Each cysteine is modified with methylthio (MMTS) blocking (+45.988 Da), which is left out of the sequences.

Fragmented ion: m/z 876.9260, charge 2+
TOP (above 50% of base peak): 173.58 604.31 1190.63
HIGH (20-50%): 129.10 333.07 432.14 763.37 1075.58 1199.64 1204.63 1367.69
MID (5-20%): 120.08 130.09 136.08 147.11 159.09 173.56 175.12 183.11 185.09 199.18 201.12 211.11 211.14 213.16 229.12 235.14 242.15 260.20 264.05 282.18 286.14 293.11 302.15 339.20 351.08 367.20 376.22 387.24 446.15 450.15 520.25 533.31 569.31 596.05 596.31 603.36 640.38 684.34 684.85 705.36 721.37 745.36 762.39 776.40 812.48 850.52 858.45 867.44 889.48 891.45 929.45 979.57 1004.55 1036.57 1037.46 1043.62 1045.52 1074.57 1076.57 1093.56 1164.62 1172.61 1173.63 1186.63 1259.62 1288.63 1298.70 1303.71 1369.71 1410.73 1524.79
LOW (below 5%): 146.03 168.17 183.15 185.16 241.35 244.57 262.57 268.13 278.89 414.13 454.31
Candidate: CNSVLPGFIATPMTQK, probability 99%
PTMs: only the fixed ones
Molecular formula: C76H125N19O22S3
Calculated monoisotopic mass: 1751.8409 Da
Precursor error: -2.0 ppm
Matched intensity: 36%
Bonds covered: 11 of 15
Source protein: (3R)-3-hydroxyacyl-CoA dehydrogenase (Hsd17b8, P50171)
Observed mass: 1751.837 Da
Fragment annotation:
imm. F	120.08
y1-H2O	129.10
y1-NH3	130.09
y1	147.11
b2	264.05
int PGF	302.15
b3-H2O	333.07
b3	351.08
y3	376.22
b4-H2O	432.14
b4	450.15
y5	604.31
y6	705.36
y7	776.40
y8	889.48
y10	1093.56
y11-H2O	1172.61
y11	1190.63
y12	1303.71
Apparently also in the isolation window: EVGVYEALKDDSWLK/2 at m/z 876.44, with b2 229.12, y2 260.20, b3 286.14, y4 533.31, y6 763.37, y7 891.45, y8 1004.55, y9 1075.58, y10 1204.63, y11 1367.69

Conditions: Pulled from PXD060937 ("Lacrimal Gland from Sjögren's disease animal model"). Species of origin: Mus musculus. The sample: material: lacrimal gland; strain: BALB/c; health: healthy control; time: 38 weeks of age; extract: urea lysate, S-Trap tryptic digest. Cleavage enzyme: trypsin. Run on Orbitrap Fusion ETD, fragmented with HCD.